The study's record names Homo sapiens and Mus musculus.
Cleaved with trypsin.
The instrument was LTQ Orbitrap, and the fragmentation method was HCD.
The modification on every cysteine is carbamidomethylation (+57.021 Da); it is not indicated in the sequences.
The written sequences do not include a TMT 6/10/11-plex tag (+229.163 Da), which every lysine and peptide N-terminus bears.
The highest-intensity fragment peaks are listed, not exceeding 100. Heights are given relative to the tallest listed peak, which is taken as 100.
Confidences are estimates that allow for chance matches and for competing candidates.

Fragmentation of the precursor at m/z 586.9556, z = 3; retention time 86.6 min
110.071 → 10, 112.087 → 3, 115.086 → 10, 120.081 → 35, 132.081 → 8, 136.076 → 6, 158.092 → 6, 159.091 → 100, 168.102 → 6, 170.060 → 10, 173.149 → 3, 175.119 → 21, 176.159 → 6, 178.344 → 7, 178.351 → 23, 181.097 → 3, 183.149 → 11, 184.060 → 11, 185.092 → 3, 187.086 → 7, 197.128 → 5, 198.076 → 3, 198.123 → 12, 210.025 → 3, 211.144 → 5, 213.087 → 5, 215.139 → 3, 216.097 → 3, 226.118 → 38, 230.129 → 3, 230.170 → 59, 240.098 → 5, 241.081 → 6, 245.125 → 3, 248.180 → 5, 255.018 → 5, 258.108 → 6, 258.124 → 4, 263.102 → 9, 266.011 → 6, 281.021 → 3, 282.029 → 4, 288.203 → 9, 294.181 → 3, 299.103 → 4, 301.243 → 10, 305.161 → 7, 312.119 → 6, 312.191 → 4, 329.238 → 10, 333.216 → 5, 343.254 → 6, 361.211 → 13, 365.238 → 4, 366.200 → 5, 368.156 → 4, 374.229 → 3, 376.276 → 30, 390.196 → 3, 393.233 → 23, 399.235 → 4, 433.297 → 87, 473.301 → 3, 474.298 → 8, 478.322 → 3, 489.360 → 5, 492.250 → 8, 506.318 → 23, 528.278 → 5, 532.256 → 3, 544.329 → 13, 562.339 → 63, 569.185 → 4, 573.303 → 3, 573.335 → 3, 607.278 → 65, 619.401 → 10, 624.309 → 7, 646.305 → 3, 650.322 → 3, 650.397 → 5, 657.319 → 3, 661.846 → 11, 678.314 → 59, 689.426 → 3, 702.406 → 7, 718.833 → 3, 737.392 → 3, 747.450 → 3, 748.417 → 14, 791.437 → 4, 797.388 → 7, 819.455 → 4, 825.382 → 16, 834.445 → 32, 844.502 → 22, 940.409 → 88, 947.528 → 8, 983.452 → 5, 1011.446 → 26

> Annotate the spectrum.
y1 +K = 376.276, y2 +G = 433.297, y3 +E = 562.339, y4 +W = 748.417, y5 +A = 819.455, b1 +M = 361.211, b2 +M = 492.250, b3 +D = 607.278, b4 +A = 678.314, b5 +F = 825.382, b6 +D = 940.409, b7 +A = 1011.446, y3-H2O = 544.329, y4-NH3^2+ = 366.200, a1 = 333.216, a4 = 650.322, a5 = 797.388, a7 = 983.452, internal-AW-CO = 230.129, internal-AW = 258.124, internal-FD = 263.102, immonium F = 120.081, immonium W = 159.091, tag ion = 230.170

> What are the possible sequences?
* MMDAFDAWEGK (prob. 0.99)